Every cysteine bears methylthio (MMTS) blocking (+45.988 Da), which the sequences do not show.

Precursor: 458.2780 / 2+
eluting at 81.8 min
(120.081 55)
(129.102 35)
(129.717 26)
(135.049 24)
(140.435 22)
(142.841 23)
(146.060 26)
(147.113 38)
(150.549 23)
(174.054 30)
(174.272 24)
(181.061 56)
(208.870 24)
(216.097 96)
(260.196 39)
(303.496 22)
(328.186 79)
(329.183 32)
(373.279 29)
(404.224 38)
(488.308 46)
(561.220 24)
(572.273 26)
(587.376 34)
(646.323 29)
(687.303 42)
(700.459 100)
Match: SQLVDLLK
Reliability: high, 99%
Molecular formula: C41H74N10O13; Precursor error: -2.4 ppm; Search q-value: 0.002; Protein: COR domain-containing protein (Mp_1g27080, A0AAF6AUR5); Protein positions: 555-562; Specificity: one end was not made by the enzyme
Peak annotations:
| m/z | ion |
|---|---|
| 147.113 | y1 |
| 260.196 | y2 |
| 373.279 | y3 |
| 488.308 | y4 |
| 587.376 | y5 |
| 700.459 | y6 |
| 216.097 | b2 |
| 329.183 | b3 |
| 129.102 | y1-H2O |
| 328.186 | int(LVD) |

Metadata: Origin (species): Marchantia polymorpha. The peptides come from proteins digested with trypsin. Mass spectrometer: Orbitrap Exploris 480. Fragmentation method: HCD.